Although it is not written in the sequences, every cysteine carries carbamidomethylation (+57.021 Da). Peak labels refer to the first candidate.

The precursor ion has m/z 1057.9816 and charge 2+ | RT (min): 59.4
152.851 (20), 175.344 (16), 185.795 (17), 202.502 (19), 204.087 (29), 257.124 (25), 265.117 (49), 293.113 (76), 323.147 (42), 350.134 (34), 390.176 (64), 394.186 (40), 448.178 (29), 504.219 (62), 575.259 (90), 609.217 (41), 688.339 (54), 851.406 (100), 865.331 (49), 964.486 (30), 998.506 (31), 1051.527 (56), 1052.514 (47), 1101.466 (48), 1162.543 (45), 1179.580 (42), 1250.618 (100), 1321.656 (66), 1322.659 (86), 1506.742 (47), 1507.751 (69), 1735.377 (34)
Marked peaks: {"y3": 390.176, "y4": 504.219, "y5": 575.259, "y6": 688.339, "y7": 851.406, "y8": 964.486, "y9": 1051.527, "y10": 1179.580, "y11": 1250.618, "y12": 1321.656, "y15": 1506.742, "b2": 293.113, "b3": 350.134, "b6": 609.217, "b10": 865.331, "y10-NH3": 1162.543, "a2": 265.117, "internal GGAA": 257.124, "internal ANH": 323.147, "internal ANHA": 394.186, "y12 isotope": 1322.659, "y15 isotope": 1507.751}
Likeliest peptide: YEGSGDGGAAAQSLYIANHAY, probability 99%
Formula: C92H131N25O33
Monoisotopic mass: 2113.9341 Da
Precursor mass error: +6.9 ppm
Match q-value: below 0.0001
Neutral mass: 2113.949 Da
Residues whose order the peaks leave open: Y1-E2, S4-D6, G7-A9, H19-Y21

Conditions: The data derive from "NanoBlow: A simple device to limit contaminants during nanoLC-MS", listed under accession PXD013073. The origin of the sample is Mus musculus. The sample: material: brain tryptic digest; dose: 100 ng peptide injected. The proteins underwent trypsin digestion. Instrument: Q Exactive (fragmentation by HCD).